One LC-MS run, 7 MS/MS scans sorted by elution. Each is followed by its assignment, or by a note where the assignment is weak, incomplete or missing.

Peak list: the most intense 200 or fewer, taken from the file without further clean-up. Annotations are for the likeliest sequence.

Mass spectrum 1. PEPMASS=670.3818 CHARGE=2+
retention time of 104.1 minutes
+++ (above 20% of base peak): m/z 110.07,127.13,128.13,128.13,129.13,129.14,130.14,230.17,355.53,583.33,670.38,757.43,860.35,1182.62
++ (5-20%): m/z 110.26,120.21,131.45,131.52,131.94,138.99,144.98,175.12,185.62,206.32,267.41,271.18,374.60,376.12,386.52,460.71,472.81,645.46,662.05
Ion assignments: 110.07 imm(H), 127.13 reporter ion, 128.13 reporter ion, 128.13 reporter ion, 129.13 reporter ion, 129.14 reporter ion, 130.14 reporter ion, 175.12 y1, 230.17 intact tag, 583.33 y5, 670.38 parent²⁺, 757.43 b5
Match: (+229.16)-IAEVDAHTVR (low, 60%)

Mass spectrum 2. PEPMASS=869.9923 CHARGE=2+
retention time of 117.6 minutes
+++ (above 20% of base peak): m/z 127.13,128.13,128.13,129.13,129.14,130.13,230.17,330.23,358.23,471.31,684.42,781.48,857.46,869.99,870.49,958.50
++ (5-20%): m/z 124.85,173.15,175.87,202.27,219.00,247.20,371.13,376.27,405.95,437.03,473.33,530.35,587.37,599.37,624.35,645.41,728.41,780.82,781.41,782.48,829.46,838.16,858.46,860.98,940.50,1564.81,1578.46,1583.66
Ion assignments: 127.13 reporter ion, 128.13 reporter ion, 128.13 reporter ion, 129.13 reporter ion, 129.14 reporter ion, 130.13 reporter ion, 230.17 intact tag, 330.23 a1, 358.23 b1, 376.27 y1, 471.31 b2, 473.33 y2, 530.35 y3, 587.37 y4, 599.37 b3, 684.42 y5, 728.41 b4, 781.48 y6, 782.48 y6+i, 829.46 a5, 857.46 b5, 858.46 b5+i, 860.98 parent-H2O²⁺, 869.99 parent²⁺, 870.49 parent²⁺+i, 940.50 b6-H2O, 958.50 b6
Match: (+229.16)-QLQEETPPGGPK(+229.16) (very high, 99%)

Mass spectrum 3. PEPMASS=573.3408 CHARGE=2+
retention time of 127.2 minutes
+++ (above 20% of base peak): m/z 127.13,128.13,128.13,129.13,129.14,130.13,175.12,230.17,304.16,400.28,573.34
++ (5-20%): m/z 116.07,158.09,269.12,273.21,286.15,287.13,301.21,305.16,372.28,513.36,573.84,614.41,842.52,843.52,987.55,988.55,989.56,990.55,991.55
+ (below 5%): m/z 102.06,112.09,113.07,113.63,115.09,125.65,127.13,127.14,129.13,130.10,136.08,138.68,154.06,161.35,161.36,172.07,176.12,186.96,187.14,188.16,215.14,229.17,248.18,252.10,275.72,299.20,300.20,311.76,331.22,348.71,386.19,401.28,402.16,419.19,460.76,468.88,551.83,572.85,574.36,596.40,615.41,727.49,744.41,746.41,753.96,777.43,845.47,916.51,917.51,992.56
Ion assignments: 102.06 imm(E), 112.09 imm(R-NH3), 127.13 reporter ion, 127.13 reporter ion, 127.14 reporter ion, 128.13 reporter ion, 128.13 reporter ion, 129.13 reporter ion, 129.13 reporter ion, 129.14 reporter ion, 130.13 reporter ion, 158.09 y1-NH3, 175.12 y1, 176.12 y1+i, 187.14 int(LT-CO), 215.14 int(LT), 230.17 intact tag, 273.21 a1, 286.15 y2-H2O, 287.13 y2-NH3, 301.21 b1, 304.16 y2, 305.16 y2+i, 372.28 a2, 400.28 b2, 401.28 b2+i, 402.16 y3-NH3, 419.19 y3, 513.36 b3, 573.34 parent²⁺, 573.84 parent²⁺+i, 596.40 b4-H2O, 614.41 b4, 615.41 b4+i, 727.49 b5, 746.41 y6, 842.52 b6, 843.52 b6+i, 845.47 y7
Match: (+229.16)-AVLTIDER (very high, 99%)

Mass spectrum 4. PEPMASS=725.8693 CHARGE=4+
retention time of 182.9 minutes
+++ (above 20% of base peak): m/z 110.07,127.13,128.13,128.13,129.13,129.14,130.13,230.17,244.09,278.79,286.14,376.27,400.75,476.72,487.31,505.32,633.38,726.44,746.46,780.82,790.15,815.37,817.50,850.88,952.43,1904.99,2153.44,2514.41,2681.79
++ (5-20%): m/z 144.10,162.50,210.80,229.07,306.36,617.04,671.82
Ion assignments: 110.07 imm(H), 127.13 reporter ion, 128.13 reporter ion, 128.13 reporter ion, 129.13 reporter ion, 129.14 reporter ion, 130.13 reporter ion, 230.17 intact tag, 244.09 int(NE), 286.14 int(EVG), 376.27 y1, 476.72 b6²⁺, 487.31 y2-H2O, 505.32 y2, 633.38 y3, 671.82 b9²⁺, 746.46 y4, 815.37 b5, 817.50 y5, 952.43 b6
Match: (+229.16)-HIDC(+45.99)AHVYQNENEVGVALQEK(+229.16) (high, 90%)

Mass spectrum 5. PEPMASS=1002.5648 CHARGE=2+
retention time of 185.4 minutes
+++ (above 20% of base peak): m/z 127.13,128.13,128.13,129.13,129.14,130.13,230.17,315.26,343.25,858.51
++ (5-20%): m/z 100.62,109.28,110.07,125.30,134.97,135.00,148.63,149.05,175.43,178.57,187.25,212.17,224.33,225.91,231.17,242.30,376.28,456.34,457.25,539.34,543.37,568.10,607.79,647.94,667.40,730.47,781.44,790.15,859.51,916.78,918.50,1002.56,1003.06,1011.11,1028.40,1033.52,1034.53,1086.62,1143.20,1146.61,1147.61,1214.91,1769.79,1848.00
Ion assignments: 110.07 imm(H), 127.13 reporter ion, 128.13 reporter ion, 128.13 reporter ion, 129.13 reporter ion, 129.14 reporter ion, 130.13 reporter ion, 230.17 intact tag, 231.17 intact tag+i, 315.26 a1, 343.25 b1, 376.28 y1, 456.34 b2, 539.34 y2, 543.37 b3, 667.40 y3, 781.44 y4, 858.51 b6, 859.51 b6+i, 918.50 y5, 1002.56 parent²⁺, 1003.06 parent²⁺+i, 1033.52 y6, 1034.53 y6+i, 1086.62 b8, 1146.61 y7, 1147.61 y7+i
Match: (+229.16)-LLSSLDIDHNQYK(+229.16) (very high, 99%)

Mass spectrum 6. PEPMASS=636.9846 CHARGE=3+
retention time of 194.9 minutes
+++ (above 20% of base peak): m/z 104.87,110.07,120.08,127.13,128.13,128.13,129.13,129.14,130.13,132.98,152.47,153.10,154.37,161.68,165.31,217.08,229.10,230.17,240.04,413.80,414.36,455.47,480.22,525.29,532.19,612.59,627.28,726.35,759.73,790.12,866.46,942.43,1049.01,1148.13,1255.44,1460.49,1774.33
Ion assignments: 110.07 imm(H), 120.08 imm(F), 127.13 reporter ion, 128.13 reporter ion, 128.13 reporter ion, 129.13 reporter ion, 129.14 reporter ion, 130.13 reporter ion, 230.17 intact tag, 480.22 b2, 525.29 y4, 627.28 b3, 726.35 b4, 866.46 y7, 942.43 b6
Match: (+229.16)-C(+45.99)TFVTDTPMLNHVR (high, 90%)

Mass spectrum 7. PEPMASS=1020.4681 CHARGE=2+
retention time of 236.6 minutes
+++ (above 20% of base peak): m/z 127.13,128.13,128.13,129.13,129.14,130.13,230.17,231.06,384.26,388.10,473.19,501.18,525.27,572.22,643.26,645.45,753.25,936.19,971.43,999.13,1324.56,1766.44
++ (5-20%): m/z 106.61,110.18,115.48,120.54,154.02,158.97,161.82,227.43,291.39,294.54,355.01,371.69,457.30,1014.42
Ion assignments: 127.13 reporter ion, 128.13 reporter ion, 128.13 reporter ion, 129.13 reporter ion, 129.14 reporter ion, 130.13 reporter ion, 230.17 intact tag, 388.10 b3, 473.19 a4, 501.18 b4, 525.27 y2, 572.22 b5, 643.26 b6, 971.43 y7
Match: (+42.01)-DDDIAALVVDNGSGMC(+45.99)K(+229.16) (high, 90%)

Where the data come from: Taxonomy: Oryctolagus cuniculus. The study tests whether microflow LC-MS/MS can replace nanoflow LC-MS/MS for deep TMT-based proteomics, applied to rabbit left ventricular myocardium from severe daunorubicin-induced cardiomyopathy. Three daunorubicin-treated and three saline control rabbits were TMT-labelled, pooled, and analysed after 1D or 2D (high-pH fractionation) separation. LV myocardium lysed in SDC/urea, TCEP/MMTS, acetone precipitation, Lys-C/trypsin digestion, TMT 10-plex labelling and pooling, high-pH reversed-phase fractionation, microflow (HALO C18, 1 mm) or nanoflow LC on Q Exactive Plus, positive mode MS2. The sample: strain: New Zealand White; material: left ventricular myocardium; tmt channels: daunorubicin-treated and saline control, 3 animals each. The proteins had been digested by trypsin. The experiment used HCD for fragmentation.